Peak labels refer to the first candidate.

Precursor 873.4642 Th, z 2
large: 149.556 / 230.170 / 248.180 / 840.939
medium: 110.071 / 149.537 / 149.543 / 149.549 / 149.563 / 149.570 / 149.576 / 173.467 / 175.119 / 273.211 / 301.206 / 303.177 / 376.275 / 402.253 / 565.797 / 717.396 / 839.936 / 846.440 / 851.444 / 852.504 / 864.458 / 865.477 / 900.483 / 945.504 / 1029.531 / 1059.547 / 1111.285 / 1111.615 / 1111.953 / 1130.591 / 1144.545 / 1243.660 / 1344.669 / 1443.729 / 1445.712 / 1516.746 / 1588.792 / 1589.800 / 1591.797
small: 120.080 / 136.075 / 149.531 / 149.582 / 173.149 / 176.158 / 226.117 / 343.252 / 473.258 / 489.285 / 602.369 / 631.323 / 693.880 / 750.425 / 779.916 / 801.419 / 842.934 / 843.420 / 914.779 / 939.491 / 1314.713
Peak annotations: 175.12 y1, 303.18 y2, 801.42 y7, 900.48 y8, 1029.53 y9, 1144.55 y10, 1344.67 y12, 1445.71 y13, 301.21 b1, 402.25 b2, 489.29 b3, 602.37 b4, 717.40 b5, 846.44 b6, 945.50 b7, 1059.55 b8, 1130.59 b9, 1243.66 b10, 1314.71 b11, 1443.73 b12, 273.21 a1, 864.46 precursor-H2O++, 230.17 whole tag
Sequence: (+229.16)-ATSLDEVNALAQ(+0.98)QR
How sure: 95%
Calculated mass: 1744.9158 Da
Error: -1.1 ppm
Explained intensity: 38%
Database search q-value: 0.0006
Protein: Acireductone dioxygenase (ADI1, G0S532)
Order not shown by the fragments: none

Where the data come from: The sample was taken from Thermochaetoides thermophila. Experimental condition: strain: CGMCC 3.17990; material: mycelium; medium: CCM medium; time: 3 days growth; temperature: 30, 50 and 55 °C mixed in one TMT set; fraction: 8. Proteins were proteolysed with trypsin. Acquired on Q Exactive Plus with HCD.